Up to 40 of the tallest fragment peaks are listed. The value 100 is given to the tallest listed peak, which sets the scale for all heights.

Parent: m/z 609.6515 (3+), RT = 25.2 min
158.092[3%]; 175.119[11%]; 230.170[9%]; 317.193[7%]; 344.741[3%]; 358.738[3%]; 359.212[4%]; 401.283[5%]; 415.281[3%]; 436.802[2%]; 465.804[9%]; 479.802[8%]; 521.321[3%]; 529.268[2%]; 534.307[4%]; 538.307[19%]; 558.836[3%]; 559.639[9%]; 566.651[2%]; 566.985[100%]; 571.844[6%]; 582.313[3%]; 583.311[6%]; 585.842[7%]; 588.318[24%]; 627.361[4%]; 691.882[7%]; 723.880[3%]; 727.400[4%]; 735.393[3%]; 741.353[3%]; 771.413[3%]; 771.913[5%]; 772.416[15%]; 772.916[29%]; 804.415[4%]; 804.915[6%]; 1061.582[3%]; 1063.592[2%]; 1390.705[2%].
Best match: [TMT6plex]-EK[TMT6plex]LEM[Oxidation]EM[Oxidation]EAAR, 90%
PTMs: a TMT 6/10/11-plex tag on the N-terminus, a TMT 6/10/11-plex tag on K2, oxidation on M5 and oxidation on M7; Molecular formula: C70[13C]8H133N17[15N]2O26S2; Mass error: +0.4 ppm; Share of listed intensity explained: 21%; Bond coverage: 6 of 10; Observed mass: 1825.933 Da; Residues whose order the peaks leave open: M5-E8
Interpreted peaks: 158.092 y(1)-NH3; 175.119 y(1); 230.170 whole tag; 317.193 y(3); 358.738 b(2)²⁺; 359.212 b(1); 415.281 b(3)²⁺; 479.802 b(4)²⁺; 529.268 y(5)-CH4SO; 588.318 p-CH4SO³⁺

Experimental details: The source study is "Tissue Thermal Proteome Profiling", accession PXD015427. The sample was obtained from Rattus norvegicus. The proteins were cleaved with trypsin. MS/MS on Q Exactive, fragmentation by HCD.